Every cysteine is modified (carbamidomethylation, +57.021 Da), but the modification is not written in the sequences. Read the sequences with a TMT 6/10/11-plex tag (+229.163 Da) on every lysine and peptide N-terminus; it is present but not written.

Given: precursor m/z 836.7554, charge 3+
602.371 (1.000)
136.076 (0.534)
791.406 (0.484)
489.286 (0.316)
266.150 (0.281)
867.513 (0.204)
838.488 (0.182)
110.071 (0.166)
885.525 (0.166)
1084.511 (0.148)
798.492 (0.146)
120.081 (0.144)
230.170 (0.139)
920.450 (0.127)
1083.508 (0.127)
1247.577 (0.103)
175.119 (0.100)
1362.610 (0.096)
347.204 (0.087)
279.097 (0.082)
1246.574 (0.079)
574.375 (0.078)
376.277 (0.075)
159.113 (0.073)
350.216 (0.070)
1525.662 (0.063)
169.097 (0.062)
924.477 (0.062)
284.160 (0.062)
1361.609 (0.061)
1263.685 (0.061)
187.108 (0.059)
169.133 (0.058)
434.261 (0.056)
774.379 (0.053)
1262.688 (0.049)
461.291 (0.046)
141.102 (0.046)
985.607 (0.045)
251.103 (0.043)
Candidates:
#1 TSALPVSVYDYYEPAFEATR: 0.99
Calculated monoisotopic mass: 2507.2423 Da; Precursor mass error: +0.8 ppm; Matched intensity: 87%; Protein: C3 and PZP-like alpha-2-macroglobulin domain-containing protein 8 (CPAMD8, Q8IZJ3); Protein's organism: Homo sapiens; Order not fixed by the main ion series: T1-A3, P5-V6, V8-Y9, P14-E17, A18-T19
Fragment matches: y1 (175.12) | y3 (347.20) | y7 (791.41) | y8 (920.45) | y9 (1083.51) | y10 (1246.57) | y11 (1361.61) | b3 (489.29) | b4 (602.37) | b6 (798.49) | b7 (885.53) | b10 (1262.69) | y7-NH3 (774.38) | b7-H2O (867.51) | a3 (461.29) | a4 (574.38) | internal PA-CO (141.10) | internal VS-CO (159.11) | internal PA (169.10) | internal VS (187.11) | internal YD-CO (251.10) | internal PVS-H2O (266.15) | internal YD (279.10) | internal PVS (284.16) | Imm-F (120.08) | Imm-Y (136.08) | cleaved tag (230.17) | y9 isotope (1084.51) | y10 isotope (1247.58) | b10 isotope (1263.69) | y11 isotope (1362.61)

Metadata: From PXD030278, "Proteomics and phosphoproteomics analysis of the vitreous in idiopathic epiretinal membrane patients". In terms of species, the sample is from Homo sapiens. Conditions of this sample: material: vitreous humor. Proteins were cut into peptides with trypsin. Fragmentation: HCD; instrument: Orbitrap Exploris 480.